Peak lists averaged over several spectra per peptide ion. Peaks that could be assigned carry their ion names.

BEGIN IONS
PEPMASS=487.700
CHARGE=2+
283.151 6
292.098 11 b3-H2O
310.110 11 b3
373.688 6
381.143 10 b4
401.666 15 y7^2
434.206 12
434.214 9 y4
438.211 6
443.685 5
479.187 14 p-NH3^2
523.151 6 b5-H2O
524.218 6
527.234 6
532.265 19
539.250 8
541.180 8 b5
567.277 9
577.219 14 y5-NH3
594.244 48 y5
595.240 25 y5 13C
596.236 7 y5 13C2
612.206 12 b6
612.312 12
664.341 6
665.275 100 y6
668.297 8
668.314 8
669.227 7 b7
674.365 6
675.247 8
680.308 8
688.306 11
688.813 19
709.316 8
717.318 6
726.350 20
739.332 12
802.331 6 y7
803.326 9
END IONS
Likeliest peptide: DGHAC[+57.0215]AGMR [confident, 99%]
Mods: carbamidomethylation on C5
Explained intensity: 57%
Backbone bonds with an ion: 6 of 8

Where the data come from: Sample from Zea mays. Fragmented using CID.